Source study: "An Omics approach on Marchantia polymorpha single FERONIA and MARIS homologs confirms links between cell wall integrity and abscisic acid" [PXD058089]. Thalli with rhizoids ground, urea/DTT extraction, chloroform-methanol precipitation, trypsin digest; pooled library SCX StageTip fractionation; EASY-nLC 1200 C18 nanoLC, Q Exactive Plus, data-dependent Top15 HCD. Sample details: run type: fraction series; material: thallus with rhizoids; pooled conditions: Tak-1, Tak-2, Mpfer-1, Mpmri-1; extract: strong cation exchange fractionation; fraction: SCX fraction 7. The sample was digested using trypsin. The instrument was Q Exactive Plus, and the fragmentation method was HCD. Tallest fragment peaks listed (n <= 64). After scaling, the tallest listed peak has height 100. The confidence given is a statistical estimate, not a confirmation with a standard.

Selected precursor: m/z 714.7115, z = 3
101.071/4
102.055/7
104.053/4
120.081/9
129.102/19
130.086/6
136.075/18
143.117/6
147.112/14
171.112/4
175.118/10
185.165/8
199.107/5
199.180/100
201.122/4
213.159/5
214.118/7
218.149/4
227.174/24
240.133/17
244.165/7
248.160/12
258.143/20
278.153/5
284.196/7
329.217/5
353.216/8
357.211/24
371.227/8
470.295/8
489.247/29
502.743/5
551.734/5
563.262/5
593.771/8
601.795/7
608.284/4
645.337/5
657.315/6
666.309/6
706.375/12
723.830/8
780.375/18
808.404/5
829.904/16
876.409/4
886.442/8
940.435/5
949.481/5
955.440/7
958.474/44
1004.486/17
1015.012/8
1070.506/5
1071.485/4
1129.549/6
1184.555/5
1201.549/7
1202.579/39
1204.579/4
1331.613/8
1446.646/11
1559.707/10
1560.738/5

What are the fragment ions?
147.11: y(1); 248.16: y(2); 563.26: y(5); 1004.49: y(9); 502.74: y(9)++; 1202.58: y(11); 601.80: y(11)++; 1331.61: y(12); 666.31: y(12)++; 1446.65: y(13); 723.83: y(13)++; 780.38: y(14)++; 829.90: y(15)++; 886.44: y(16)++; 958.47: y(18)++; 1015.01: y(19)++; 227.17: b(2); 284.20: b(3); 371.23: b(4); 129.10: y(1)-H2O; 130.09: y(1)-NH3; 1184.56: y(11)-H2O; 657.32: y(12)-H2O++; 949.48: y(18)-H2O++; 353.22: b(4)-H2O; 199.18: a(2); 143.12: int IG-CO; 171.11: int IG; 185.17: int LV-CO; 199.11: int PT; 201.12: int SL; 213.16: int LV; 240.13: int KE-H2O; 258.14: int KE; 357.21: int GSLV; 102.06: immonium E

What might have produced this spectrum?
- IIGSLVIDEPTPSKEGEETK (99%)

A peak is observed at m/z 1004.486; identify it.
The ion at m/z 1004.486 is y(9), corresponding to the last 9 residues (PSKEGEETK), charge 1+.

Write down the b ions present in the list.
b2, b3 and b4.

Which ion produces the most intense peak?
The peak at m/z 199.180 comes from a(2), that is, the first 2 residues (II), charge 1+, minus CO.